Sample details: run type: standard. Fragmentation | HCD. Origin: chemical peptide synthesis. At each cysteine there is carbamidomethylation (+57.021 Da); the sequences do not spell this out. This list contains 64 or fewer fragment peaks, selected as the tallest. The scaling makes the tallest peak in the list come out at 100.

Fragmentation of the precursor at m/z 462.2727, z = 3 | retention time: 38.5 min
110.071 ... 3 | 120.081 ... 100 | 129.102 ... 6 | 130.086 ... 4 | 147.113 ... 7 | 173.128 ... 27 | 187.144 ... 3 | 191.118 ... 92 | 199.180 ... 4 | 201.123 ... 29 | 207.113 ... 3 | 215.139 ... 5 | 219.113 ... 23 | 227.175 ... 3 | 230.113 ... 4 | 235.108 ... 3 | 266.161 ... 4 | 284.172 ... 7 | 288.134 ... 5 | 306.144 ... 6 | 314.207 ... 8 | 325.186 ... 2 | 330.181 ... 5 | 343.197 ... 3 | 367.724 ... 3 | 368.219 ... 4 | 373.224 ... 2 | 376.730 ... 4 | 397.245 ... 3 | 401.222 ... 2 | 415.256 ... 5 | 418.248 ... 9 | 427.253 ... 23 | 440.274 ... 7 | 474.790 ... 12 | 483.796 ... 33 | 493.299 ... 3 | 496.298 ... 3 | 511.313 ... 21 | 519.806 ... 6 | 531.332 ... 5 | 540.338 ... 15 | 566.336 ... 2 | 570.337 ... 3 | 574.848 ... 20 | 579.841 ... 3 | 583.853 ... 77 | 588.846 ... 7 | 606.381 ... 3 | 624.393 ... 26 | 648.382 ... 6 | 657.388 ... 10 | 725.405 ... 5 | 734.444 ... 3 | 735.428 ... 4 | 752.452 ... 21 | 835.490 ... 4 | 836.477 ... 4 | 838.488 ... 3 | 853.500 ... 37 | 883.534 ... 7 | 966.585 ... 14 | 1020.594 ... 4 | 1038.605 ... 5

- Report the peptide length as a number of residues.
  Its length is 12 residues.

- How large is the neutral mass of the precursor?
  A neutral mass of 1383.796 Da follows from (m/z − 1.00728) × 3.

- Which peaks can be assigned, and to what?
  - y1, 147.113
- y2, 284.172
- y3, 440.274
- y4, 511.313
- y5, 624.393
- y6, 752.452
- y6²⁺, 376.730
- y7, 853.500
- y7²⁺, 427.253
- y8, 966.585
- y8²⁺, 483.796
- y9²⁺, 540.338
- y10²⁺, 583.853
- y11²⁺, 657.388
- b2, 219.113
- b3, 306.144
- y1-H2O, 129.102
- y1-NH3, 130.086
- y2-H2O, 266.161
- y4-H2O, 493.299
- y6-NH3, 735.428
- y6-NH3²⁺, 368.219
- y7-H2O, 835.490
- y7-NH3, 836.477
- y7-H2O²⁺, 418.248
- y8-H2O²⁺, 474.790
- y9-H2O²⁺, 531.332
- y10-H2O²⁺, 574.848
- y11-H2O²⁺, 648.382
- b3-H2O, 288.134
- b4-H2O, 401.222
- a2, 191.118
- SL-CO internal, 173.128
- LT-CO internal, 187.144
- LL-CO internal, 199.180
- SL internal, 201.123
- FS-CO internal, 207.113
- LT internal, 215.139
- LL internal, 227.175
- TQ internal, 230.113
- FS internal, 235.108
- SLL internal, 314.207
- LTQ-H2O internal, 325.186
- LTQ internal, 343.197
- SLLT internal, 415.256
- immonium H, 110.071
- immonium F, 120.081

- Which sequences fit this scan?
    AFSLLTQLARHK | 99%